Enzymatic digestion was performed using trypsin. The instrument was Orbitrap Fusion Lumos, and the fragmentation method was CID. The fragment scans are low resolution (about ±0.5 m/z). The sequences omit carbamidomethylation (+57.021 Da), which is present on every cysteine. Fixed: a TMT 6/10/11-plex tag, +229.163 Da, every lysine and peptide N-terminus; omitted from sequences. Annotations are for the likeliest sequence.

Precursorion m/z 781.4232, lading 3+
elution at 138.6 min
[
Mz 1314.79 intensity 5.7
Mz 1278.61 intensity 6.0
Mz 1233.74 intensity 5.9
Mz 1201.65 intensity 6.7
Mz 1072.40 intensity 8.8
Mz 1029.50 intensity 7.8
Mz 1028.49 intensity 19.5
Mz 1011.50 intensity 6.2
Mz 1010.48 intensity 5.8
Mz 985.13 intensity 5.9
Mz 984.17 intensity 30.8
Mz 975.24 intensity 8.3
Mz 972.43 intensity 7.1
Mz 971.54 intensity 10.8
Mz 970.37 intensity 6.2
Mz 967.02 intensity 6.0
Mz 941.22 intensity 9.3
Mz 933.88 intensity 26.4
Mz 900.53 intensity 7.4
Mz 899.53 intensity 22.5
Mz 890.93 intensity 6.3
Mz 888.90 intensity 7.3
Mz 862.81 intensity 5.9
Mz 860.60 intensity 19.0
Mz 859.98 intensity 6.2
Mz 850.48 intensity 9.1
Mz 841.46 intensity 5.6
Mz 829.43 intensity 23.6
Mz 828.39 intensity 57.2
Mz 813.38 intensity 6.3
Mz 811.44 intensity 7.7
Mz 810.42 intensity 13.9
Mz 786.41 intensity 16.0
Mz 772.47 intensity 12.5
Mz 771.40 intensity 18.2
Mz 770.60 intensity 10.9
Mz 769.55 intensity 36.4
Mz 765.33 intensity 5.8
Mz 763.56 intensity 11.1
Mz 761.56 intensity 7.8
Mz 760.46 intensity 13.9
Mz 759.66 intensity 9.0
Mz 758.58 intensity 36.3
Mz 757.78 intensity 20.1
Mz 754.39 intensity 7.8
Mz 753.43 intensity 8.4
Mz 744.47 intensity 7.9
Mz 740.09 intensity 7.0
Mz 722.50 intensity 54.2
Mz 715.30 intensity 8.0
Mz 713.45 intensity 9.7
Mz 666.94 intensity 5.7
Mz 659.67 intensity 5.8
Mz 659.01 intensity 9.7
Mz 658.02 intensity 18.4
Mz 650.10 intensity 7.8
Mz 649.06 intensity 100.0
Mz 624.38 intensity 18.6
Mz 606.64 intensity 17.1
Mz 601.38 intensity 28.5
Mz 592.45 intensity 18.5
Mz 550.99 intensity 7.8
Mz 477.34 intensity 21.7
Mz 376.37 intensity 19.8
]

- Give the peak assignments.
  y1 376.37; y2 477.34; b8^2 550.99; b9-H2O^2 592.45; b9^2 601.38; y3 624.38; b10-H2O^2 649.06; b10^2 658.02; b11-H2O^2 713.45; b11^2 722.50; b5-H2O or y4-H2O 753.43; b12^2 757.78; y4 or b5 771.40; y12^2 or b13^2 786.41; y5-H2O 810.42; y5 828.39; y5+i 829.43; b14^2 859.98; y6 899.53; b15^2 933.88; b7 971.54; b7+i 972.43; b16-H2O^2 975.24; b16^2 984.17; y7-H2O 1010.48; y7-NH3 1011.50; y7 1028.49; y7+i 1029.50; b9 1201.65; b10 1314.79

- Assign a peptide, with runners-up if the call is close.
  ALEEVSIETIEAGFM(ox)TK
Match probability: 99%
Other possibilities: none in contention